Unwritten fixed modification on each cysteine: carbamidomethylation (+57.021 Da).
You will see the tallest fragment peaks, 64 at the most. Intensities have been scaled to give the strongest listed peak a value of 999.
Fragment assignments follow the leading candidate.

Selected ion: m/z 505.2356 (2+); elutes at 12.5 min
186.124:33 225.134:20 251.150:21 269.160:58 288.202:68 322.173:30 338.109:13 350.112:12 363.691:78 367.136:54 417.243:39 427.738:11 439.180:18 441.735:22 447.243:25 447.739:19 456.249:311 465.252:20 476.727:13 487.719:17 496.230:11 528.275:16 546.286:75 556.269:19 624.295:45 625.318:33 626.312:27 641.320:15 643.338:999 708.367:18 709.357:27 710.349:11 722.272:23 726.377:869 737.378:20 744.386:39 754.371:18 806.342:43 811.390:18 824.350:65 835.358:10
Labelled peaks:
186.124 b2
269.160 b3-H3PO4
288.202 y2
322.173 y5^2
350.112 b3-NH3
363.691 y6-H3PO4^2
367.136 b3
417.243 y3
427.738 y7-H3PO4^2
456.249 precursor-H3PO4^2
476.727 y7^2
496.230 precursor-H2O^2
528.275 y4-H2O
546.286 y4
624.295 b6-H3PO4
626.312 y5-NH3
643.338 y5
722.272 b6
726.377 y6-H3PO4
737.378 b7-H3PO4
806.342 y6-H2O
824.350 y6
835.358 b7
Peptide call: GKT[Phospho]PEEIR
Match probability: 0.99
Could also be: none close
PTMs: phosphorylation on T3; Chemical formula: C39H69N12O17P; Share of listed intensity explained: 89%; Backbone bonds with an ion: 7 of 7; Protein: S-phase kinase-associated protein 1 (SKP1, P63208); Residues: 129-136; Taxon: Homo sapiens; Precursor neutral mass: 1008.457 Da; Residues whose order the peaks leave open: none

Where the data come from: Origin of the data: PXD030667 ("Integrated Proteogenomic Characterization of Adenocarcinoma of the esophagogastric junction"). Sample source (organism): Homo sapiens. Digestion: trypsin. Recorded on autoflex.